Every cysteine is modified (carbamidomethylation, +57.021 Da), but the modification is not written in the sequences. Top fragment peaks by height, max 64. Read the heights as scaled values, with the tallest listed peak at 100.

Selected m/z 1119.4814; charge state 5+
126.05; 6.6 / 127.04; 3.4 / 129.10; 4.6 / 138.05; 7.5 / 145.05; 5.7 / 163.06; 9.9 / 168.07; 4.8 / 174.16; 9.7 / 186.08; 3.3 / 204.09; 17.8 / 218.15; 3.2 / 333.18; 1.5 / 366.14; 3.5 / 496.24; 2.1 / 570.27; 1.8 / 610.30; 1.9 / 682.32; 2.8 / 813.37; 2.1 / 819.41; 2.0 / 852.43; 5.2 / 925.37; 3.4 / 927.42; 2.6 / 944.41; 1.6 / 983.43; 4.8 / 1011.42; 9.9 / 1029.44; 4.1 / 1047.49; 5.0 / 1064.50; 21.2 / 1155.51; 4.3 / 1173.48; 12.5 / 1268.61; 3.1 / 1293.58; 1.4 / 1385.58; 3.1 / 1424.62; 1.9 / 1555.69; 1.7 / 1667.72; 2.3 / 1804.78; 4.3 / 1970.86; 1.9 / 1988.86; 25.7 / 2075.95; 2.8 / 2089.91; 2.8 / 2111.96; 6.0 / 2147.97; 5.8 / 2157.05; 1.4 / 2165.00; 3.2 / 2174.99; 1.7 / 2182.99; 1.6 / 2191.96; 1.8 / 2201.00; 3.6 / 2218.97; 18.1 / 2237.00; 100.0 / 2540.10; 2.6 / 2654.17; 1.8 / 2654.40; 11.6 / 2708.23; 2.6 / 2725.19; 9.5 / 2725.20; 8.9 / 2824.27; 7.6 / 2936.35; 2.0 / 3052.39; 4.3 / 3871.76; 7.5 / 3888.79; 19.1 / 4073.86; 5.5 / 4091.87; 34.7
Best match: GPSQAQHISYSLDGGYTFQHYSDNAVLDIN(HexNAc2Hex8)SSNFR at M+2
Confidence: 90%
Modified residues: an N-glycan of composition HexNAc2Hex8 on N30; Elemental formula: C234H352N50O108; Monoisotopic mass: 5590.3589 Da; Share of listed intensity explained: 28%; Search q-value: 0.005; Order taken from the database: G1-I8, S9-H20, Y21-D23, L27-D28, I29-N30, S31-R35
Matched peaks: 610.30 y5 | 819.41 b8 | 2174.99 b20 | 2540.10 b23 | 2654.17 b24 | 2725.19 b25 | 2824.27 b26 | 3052.39 b28 | 570.27 b11-NH3++ | 1424.62 b14-NH3 | 138.05 ox HexNAc fragment | 168.07 ox HexNAc-2H2O | 186.08 ox HexNAc-H2O | 204.09 ox HexNAc | 366.14 ox HexHexNAc | 1155.51 Y4++++ | 2147.97 Y2++ | 3888.79 Y0 | 4091.87 Y1

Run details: Proteolysis: trypsin.